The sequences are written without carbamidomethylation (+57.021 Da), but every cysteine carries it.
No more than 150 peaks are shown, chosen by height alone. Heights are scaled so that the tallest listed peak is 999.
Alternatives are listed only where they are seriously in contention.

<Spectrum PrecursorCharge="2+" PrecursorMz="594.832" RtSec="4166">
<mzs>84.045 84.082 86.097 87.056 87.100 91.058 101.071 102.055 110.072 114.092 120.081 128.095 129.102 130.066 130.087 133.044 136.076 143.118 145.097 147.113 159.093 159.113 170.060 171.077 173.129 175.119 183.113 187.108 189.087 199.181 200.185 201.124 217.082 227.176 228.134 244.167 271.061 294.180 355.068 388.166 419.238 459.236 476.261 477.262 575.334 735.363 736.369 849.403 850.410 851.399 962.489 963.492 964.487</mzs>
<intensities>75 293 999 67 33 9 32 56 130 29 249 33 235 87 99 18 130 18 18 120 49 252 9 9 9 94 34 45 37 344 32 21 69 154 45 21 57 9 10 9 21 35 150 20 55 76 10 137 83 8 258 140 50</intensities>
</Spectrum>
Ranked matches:
1. LILNCVGPFR	99%
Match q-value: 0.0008
Measured neutral mass: 1187.649 Da
Residues the ladder does not order: P8-F9
Fragment ions: 86.097 [imm(L/I)], 199.181 [a2+], 962.489 [y8+], 120.081 [imm(F)], 227.176 [b2+], 476.261 [y4+], 963.492 [y8+ M+1], 849.403 [y7+], 175.119 [y1+], 850.410 [y7+ M+1], 735.363 [y6+], 87.056 [imm(N)], 575.334 [y5+], 228.134 [LN internal], 459.236 [y4-NH3+], 87.100 [imm(L/I) M+1], 200.185 [a2+ M+1], 419.238 [y3+], 477.262 [y4+ M+1], 133.044 [imm(C(cam))], 736.369 [y6+ M+1], 388.166 [LNC internal]

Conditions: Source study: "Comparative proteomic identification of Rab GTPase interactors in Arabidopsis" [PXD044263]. Sample origin: Arabidopsis thaliana. Conditions of this sample: strain: Col-0; material: roots; treatment: naphthyl acetic acid; dose: 5 µM; time: 3 days after treatment (17 days growth); medium: 0.3x Murashige and Skoog, 1% sucrose, liquid; extract: anti-GFP co-immunoprecipitation of crosslinked microsomes. The protease here was trypsin. The mass spectrometer was Q Exactive.